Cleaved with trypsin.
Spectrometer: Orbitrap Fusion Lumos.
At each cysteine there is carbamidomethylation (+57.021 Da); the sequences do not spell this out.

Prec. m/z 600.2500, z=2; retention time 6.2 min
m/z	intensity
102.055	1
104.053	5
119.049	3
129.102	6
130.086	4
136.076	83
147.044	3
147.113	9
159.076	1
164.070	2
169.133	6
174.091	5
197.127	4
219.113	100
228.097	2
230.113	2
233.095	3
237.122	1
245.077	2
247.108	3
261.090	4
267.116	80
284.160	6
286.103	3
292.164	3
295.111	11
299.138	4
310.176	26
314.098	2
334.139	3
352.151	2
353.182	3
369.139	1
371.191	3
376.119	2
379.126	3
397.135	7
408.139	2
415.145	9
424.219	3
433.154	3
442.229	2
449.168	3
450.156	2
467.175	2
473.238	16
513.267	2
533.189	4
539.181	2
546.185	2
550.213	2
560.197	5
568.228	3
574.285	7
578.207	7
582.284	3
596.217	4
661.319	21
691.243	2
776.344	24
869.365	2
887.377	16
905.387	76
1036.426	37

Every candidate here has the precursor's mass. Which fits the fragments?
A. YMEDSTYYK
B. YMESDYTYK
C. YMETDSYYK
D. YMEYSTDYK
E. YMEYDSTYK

Option A: YMEDSTYYK. Ion types: b and y; matched: 10 for A, 7 for B, 7 for C, 6 for D and 6 for E.

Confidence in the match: secure
What each peak is:
* 136.076 = immonium Y
* 267.116 = a2
* 905.387 = y7
* 1036.426 = y8
* 310.176 = y2
* 776.344 = y6
* 661.319 = y5
* 887.377 = y7-H2O
* 473.238 = y3
* 295.111 = b2
* 147.113 = y1
* 574.285 = y4
* 129.102 = y1-H2O
* 104.053 = immonium M
* 261.090 = int ME
* 130.086 = y1-NH3
* 334.139 = int STY-H2O
* 433.154 = int EDST
* 292.164 = y2-H2O
* 233.095 = int ME-CO
* 539.181 = b4
* 352.151 = int STY
* 376.119 = int MED
* 467.175 = int DSTY
* 245.077 = int ED
* 102.055 = immonium E